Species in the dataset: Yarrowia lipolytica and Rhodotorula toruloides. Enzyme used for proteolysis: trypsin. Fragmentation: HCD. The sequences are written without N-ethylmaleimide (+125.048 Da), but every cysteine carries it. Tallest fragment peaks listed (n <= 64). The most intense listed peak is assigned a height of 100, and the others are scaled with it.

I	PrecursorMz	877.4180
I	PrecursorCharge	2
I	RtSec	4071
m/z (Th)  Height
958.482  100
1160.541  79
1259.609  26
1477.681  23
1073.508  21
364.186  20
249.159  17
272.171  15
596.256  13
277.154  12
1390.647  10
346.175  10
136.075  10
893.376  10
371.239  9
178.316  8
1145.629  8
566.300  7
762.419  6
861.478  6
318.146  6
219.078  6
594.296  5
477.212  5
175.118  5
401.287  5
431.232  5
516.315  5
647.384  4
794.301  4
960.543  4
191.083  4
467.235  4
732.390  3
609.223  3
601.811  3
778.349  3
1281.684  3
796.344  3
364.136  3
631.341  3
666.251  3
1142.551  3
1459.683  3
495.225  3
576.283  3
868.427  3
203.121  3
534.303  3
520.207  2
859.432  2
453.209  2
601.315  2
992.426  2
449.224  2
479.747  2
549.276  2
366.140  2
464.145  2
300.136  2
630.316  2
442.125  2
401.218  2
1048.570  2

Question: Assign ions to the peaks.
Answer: 136.075 imm. Y; 175.118 y1; 191.083 int SM-CO; 219.078 int SM; 249.159 a2; 277.154 b2; 300.136 int SMV-H2O; 318.146 int SMV; 346.175 b3-H2O; 364.186 b3; 401.287 y3; 467.235 a4; 477.212 b4-H2O; 479.747 y8++; 495.225 b4; 516.315 y4; 566.300 a5; 576.283 b5-H2O; 594.296 b5; 630.316 y11++; 631.341 y5; 732.390 y6; 778.349 b7-H2O; 796.344 b7; 958.482 y8; 1073.508 y9; 1160.541 y10; 1259.609 y11; 1390.647 y12; 1459.683 y13-H2O; 1477.681 y13

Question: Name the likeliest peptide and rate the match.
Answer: LYSMVSDPETDDLIR
Confidence: 99%